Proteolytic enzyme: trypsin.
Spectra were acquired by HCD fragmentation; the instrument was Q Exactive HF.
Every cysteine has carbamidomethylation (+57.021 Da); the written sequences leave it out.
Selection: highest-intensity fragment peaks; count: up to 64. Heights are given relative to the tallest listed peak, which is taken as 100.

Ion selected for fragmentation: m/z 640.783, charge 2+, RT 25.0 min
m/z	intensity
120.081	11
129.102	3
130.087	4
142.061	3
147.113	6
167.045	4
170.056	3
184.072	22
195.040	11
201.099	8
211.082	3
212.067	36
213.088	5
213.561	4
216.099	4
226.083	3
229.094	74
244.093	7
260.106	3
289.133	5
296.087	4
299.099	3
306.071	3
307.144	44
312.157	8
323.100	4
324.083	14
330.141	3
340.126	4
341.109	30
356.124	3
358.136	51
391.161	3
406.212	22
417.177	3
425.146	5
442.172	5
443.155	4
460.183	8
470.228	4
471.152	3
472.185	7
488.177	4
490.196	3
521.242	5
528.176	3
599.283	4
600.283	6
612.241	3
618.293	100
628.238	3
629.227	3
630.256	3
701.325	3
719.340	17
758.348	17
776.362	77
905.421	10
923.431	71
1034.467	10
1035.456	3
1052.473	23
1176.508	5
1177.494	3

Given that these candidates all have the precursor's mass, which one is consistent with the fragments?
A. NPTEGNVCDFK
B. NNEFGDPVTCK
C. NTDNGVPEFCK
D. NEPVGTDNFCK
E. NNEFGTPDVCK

Answer: E
Per candidate, the matched b and y ions number 1 for A, 8 for B, 3 for C, 3 for D and 11 for E.

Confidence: firm, 99%
Explained peaks: 618.293 [y5] | 776.362 [y7] | 229.094 [b2] | 923.431 [y8] | 358.136 [b3] | 307.144 [y2] | 212.067 [b2-NH3] | 341.109 [b3-NH3] | 1052.473 [y9] | 406.212 [y3] | 758.348 [y7-H2O] | 719.340 [y6] | 120.081 [imm(F)] | 905.421 [y8-H2O] | 1034.467 [y9-H2O] | 201.099 [a2] | 312.157 [int(PDV)] | 244.093 [int(NE)] | 472.185 [int(PDVC)] | 600.283 [y5-H2O] | 147.113 [y1] | 289.133 [y2-H2O] | 521.242 [y4] | 213.088 [int(PD)] | 340.126 [b3-H2O] | 216.099 [int(NE-CO)] | 488.177 [b4-NH3] | 130.087 [y1-NH3] | 129.102 [y1-H2O] | 1035.456 [y9-NH3] | 211.082 [b2-H2O] | 701.325 [y6-H2O] | 391.161 [int(NEF)] | 330.141 [a3] | 260.106 [int(VC)] | 226.083 [int(NE-H2O)]